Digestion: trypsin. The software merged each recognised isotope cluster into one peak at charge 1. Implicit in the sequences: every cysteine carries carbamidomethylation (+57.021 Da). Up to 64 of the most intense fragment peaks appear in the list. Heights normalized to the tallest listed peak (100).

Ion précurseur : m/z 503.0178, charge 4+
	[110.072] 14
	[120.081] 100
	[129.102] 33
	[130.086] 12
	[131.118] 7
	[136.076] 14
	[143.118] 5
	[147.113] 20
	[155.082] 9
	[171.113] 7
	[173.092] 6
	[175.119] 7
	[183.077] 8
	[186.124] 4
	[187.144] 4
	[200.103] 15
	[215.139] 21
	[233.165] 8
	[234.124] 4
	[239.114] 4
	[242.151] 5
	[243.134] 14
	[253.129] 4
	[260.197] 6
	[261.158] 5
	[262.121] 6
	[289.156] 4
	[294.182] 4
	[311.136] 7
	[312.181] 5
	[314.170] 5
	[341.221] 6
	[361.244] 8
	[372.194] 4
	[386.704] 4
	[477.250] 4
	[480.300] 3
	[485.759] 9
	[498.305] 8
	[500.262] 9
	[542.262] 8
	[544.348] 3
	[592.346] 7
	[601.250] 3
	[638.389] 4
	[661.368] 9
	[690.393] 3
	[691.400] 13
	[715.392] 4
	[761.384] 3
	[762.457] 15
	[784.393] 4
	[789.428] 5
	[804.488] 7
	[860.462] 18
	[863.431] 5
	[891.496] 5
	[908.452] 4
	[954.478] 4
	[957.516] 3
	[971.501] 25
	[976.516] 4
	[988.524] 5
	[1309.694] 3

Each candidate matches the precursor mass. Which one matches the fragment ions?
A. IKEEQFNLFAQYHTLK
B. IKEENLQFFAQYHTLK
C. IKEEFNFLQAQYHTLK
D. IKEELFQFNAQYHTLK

C
The number of matched b and y ions is 8 for A, 8 for B, 10 for C and 8 for D.

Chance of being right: 98%
Ion assignments:
F immonium	120.081
y1-H2O	129.102
y8-NH3	971.501
TL internal	215.139
y1	147.113
y7	860.462
QA internal	200.103
H immonium	110.072
Y immonium	136.076
y1-NH3	130.086
y5	661.368
y8-H2O 2+	485.759
y3	361.244
FL-CO internal	233.165
y4	498.305
FN internal	262.121
y2	260.197
y6	789.428
LQ internal	242.151
FL internal	261.158
y8	988.524
FN-CO internal	234.124
HT internal	239.114
b6-H2O 2+	372.194
TL-CO internal	187.144
b7	908.452
y6-NH3 2+	386.704
b6	761.384